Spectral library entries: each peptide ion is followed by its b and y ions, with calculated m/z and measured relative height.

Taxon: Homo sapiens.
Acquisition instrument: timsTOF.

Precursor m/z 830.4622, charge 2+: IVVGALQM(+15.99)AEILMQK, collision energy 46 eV
(369.250,98) b4; (440.287,47) b5;
(832.460,56) y7; (1220.638,100) y10;
(1291.675,48) y11

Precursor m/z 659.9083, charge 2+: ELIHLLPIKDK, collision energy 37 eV
(243.134,50) b2; (390.235,87) y3;
(493.277,68) b4; (600.372,100) y5;
(606.361,65) b5; (713.456,35) y6;
(719.445,27) b6; (816.498,41) b7;
(826.540,36) y7; (929.582,44) b8;
(963.599,32) y8; (1057.677,18) b9;
(1076.683,31) y9; (1172.704,13) b10

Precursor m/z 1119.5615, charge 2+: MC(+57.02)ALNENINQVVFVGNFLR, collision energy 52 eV
(606.336,41) y5; (852.473,26) y7;
(946.412,33) b8; (951.541,100) y8;
(1050.609,44) y9; (1292.711,21) y11

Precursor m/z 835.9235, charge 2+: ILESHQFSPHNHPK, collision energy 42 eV
(356.218,60) b3; (381.224,55) y3;
(495.267,43) y4; (632.326,49) y5;
(708.367,44) b6; (729.379,75) y6;
(816.411,56) y7; (855.436,76) b7;
(942.468,38) b8; (963.480,9) y8;
(1091.538,47) y9; (1176.580,30) b10;
(1228.597,25) y10; (1315.629,100) y11

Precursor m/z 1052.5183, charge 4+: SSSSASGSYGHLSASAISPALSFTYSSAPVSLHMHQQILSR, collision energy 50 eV
(651.258,47) b8; (675.359,52) y11 2+;
(773.420,89) y13 2+; (881.495,56) y7;
(895.970,67) y16 2+; (977.502,66) y17 2+;
(1077.011,47) b23 2+; (1101.560,50) y19 2+;
(1121.486,81) b12; (1145.076,100) y20 2+;
(1279.555,32) b14; (1285.663,59) y23 2+

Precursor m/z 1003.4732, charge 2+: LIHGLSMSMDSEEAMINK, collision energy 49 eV
(261.156,81) y2; (364.234,59) b3;
(374.240,69) y3; (505.280,78) y4;
(534.340,100) b5; (576.317,47) y5;
(621.372,47) b6; (705.360,31) y6;
(752.412,54) b7; (839.444,37) b8;
(1085.512,52) b10; (1172.544,58) b11;
(1472.607,26) y13; (1585.691,27) y14

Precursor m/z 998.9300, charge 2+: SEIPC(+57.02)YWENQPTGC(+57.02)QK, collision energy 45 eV
(217.082,100) b2; (427.219,54) b4;
(435.202,68) y3; (492.223,46) y4;
(593.271,76) y5; (690.324,68) y6;
(750.313,55) b6; (818.383,82) y7;
(932.425,65) y8; (936.392,37) b7;
(1061.468,22) y9; (1247.547,39) y10

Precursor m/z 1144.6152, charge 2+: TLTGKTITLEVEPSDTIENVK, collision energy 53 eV
(489.267,29) y4; (703.398,64) y6;
(715.435,100) b7; (816.483,89) b8;
(929.567,70) b9; (1002.510,24) y9;
(1058.609,25) b10; (1131.553,86) y10;
(1157.678,70) b11; (1230.621,43) y11;
(1359.664,29) y12; (1472.748,51) y13